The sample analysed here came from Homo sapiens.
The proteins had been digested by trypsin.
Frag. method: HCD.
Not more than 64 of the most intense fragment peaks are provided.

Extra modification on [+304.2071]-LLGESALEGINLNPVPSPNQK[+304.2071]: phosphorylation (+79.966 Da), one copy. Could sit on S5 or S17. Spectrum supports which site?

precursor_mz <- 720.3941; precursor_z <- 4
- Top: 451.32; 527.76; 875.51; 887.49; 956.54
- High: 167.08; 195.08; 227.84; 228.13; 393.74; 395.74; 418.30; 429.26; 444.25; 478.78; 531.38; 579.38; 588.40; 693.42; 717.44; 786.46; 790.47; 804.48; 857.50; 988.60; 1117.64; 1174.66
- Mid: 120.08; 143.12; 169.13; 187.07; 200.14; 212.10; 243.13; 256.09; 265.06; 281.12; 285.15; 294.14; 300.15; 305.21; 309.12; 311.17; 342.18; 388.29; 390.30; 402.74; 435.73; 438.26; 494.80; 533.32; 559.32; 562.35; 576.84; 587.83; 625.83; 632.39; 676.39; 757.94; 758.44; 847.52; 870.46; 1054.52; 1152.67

The ion evidence from y6^2 at 527.76, b5 at 804.48 and b6 at 875.51 matches a modified S17 and not a modification on S5. Answer: S17 ([+304.2071]-LLGESALEGINLNPVPS[+79.9663]PNQK[+304.2071]).

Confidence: 99%
Peak labels: int(GE) = 187.07, int(IN-28) = 200.14, int(NP) = 212.10, int(IN) = 228.13, int(LE) = 243.13, int(PS[+79.9663]) = 265.06, int(GIN) = 285.15, int(LGE) = 300.15, whole tag = 305.21, int(NPV) = 311.17, int(NLN) = 342.18, a1 = 390.30, y4^2 = 395.74, b1 = 418.30, y1 = 451.32, y6-98^2 = 478.78, y6^2 = 527.76, b2 = 531.38, y2-17 = 562.35, y8-98^2 = 576.84, y2 = 579.38, b3 = 588.40, y8^2 = 625.83, y3-17 = 676.39, y3 = 693.42, b4 = 717.44, b5-18 = 786.46, y4 = 790.47, b5 = 804.48, a6 = 847.52, b6-18 = 857.50, b6 = 875.51, y6-98 = 956.54, b7 = 988.60, y6 = 1054.52, b8 = 1117.64, y8-98 = 1152.67, b9 = 1174.66